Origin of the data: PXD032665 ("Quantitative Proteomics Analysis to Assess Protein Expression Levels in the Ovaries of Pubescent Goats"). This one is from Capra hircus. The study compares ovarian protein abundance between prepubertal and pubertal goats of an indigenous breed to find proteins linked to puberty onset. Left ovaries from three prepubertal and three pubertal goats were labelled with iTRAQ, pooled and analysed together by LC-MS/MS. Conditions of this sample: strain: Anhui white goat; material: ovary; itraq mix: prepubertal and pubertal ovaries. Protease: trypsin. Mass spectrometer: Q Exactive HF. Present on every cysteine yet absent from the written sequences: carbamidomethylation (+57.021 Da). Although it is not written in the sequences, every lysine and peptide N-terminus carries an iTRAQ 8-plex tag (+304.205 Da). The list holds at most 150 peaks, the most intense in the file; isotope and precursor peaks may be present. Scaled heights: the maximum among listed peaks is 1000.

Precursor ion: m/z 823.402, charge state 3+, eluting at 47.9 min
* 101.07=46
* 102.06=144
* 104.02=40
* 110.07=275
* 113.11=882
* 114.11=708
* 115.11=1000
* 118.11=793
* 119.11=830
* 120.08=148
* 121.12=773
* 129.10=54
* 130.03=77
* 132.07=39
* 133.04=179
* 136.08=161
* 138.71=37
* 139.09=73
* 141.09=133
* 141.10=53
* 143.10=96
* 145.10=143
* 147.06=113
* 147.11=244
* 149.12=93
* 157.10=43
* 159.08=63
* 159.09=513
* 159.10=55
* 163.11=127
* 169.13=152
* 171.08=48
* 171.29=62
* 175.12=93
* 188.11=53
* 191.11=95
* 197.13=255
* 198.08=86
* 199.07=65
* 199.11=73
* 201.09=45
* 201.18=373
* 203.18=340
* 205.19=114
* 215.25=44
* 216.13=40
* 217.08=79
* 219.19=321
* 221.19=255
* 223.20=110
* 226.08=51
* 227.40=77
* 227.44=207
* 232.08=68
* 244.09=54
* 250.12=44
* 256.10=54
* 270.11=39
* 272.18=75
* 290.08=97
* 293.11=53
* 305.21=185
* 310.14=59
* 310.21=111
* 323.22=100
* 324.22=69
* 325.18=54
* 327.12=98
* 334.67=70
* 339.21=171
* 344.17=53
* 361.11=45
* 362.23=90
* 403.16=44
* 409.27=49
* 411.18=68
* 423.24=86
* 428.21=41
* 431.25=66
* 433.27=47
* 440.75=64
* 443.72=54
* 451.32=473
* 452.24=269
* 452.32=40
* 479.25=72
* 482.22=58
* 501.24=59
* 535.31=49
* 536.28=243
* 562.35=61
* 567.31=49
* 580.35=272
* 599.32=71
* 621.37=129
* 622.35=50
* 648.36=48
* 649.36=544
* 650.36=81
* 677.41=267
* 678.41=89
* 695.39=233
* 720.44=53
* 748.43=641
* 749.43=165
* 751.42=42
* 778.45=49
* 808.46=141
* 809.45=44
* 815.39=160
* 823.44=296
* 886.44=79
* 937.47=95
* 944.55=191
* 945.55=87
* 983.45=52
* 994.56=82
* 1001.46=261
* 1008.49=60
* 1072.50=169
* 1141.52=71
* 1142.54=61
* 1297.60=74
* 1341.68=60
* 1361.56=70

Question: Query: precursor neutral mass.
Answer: 2467.184 Da, obtained as 3 × (m/z − 1.00728).

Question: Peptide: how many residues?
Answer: Its length is 15 residues.

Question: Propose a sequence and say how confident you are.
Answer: M[+15.9949]FSEADACELWIDEK (99%)

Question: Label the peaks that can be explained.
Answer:
imm(E): 102.06
reporter ion: 113.11
reporter ion: 114.11
reporter ion: 115.11
reporter ion: 118.11
reporter ion: 119.11
reporter ion: 121.12
imm(C(cam)): 133.04
imm(W): 159.09
intact tag: 305.21
internal CEL: 403.16
y1+: 451.32
b1+: 452.24
y1+ M+1: 452.32
y2-H2O+: 562.35
y2+: 580.35
b2+: 599.32
b3-CH4SO+: 622.35
y3+: 695.39
y4+: 808.46
b4+: 815.39
b5+: 886.44
b6-H2O+: 983.45
y5+: 994.56
b6+: 1001.46
b7-CH4SO+: 1008.49
b7+: 1072.50
b9+: 1361.56

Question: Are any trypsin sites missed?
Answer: No missed cleavages.

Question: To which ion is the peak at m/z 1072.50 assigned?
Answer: Peak m/z 1072.50 -> b7+: the first 7 residues (MFSEADA), charge 1+.

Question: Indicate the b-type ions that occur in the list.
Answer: b1, b2, b4, b5, b6, b7 and b9.